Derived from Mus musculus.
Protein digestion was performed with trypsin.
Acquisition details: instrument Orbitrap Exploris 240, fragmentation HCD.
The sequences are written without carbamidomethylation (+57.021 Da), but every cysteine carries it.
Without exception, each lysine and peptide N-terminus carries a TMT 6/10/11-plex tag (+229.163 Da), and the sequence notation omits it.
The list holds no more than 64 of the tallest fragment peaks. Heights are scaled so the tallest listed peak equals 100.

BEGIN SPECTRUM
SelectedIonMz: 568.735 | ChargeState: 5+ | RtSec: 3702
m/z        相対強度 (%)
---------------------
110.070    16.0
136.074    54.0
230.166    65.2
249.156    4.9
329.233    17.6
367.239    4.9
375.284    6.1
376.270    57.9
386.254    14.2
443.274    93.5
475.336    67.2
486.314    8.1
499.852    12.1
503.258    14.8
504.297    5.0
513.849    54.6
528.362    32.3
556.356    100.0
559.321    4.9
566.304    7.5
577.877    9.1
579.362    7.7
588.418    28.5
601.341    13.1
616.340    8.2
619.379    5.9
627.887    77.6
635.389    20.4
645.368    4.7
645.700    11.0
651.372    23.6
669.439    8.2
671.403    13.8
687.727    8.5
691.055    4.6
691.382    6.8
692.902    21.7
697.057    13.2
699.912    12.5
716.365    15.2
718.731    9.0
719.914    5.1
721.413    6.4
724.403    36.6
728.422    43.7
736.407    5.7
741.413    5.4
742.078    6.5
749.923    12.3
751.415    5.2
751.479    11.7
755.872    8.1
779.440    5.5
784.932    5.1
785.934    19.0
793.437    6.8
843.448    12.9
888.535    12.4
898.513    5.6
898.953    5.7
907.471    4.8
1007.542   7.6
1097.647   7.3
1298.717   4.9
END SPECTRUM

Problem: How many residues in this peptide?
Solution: Residue count: 19.

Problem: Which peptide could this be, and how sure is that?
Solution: VNLIKQDDGGSPIRHYLVK, probability 0.99

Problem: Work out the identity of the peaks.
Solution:
110.07  imm. H
136.07  imm. Y
230.17  tag ion
329.23  b1
367.24  internal PIR
376.27  y1
443.27  b2
475.34  y2
486.31  internal KQ
504.30  internal PIRH
513.85  b5(2+)
528.36  a3
556.36  b3
577.88  b6(2+)
579.36  y7(2+)
588.42  y3
601.34  internal KQD
619.38  y8-17(2+)
627.89  y8(2+)
635.39  b7(2+)
651.37  b14(3+)
669.44  b4
671.40  y9(2+)
692.90  b8(2+)
697.06  b15(3+)
699.91  y10(2+)
716.37  internal KQDD
719.91  y11-17(2+)
721.41  b9(2+)
724.40  y15(3+)
728.42  y11(2+)
741.41  b10-17(2+)
749.92  b10(2+)
751.42  b16(3+)
751.48  y4
784.93  b11-17(2+)
785.93  y12(2+)
793.44  b11(2+)
843.45  y13(2+)
888.54  y5
898.51  b13(2+)
907.47  y14(2+)

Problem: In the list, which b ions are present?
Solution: b1, b2, b3, b4, b5, b6, b7, b8, b9, b10, b11, b13, b14, b15 and b16.

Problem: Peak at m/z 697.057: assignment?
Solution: m/z 697.057 is identified as b15(3+), representing the first 15 residues (VNLIKQDDGGSPIRH), charge 3+.

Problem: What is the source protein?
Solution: Neural cell adhesion molecule 1 (Ncam1, P13595), residues 620 to 638 (shared; other genes: 1).

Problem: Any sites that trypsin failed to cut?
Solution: 2, on the C-terminal side of K5 and R14.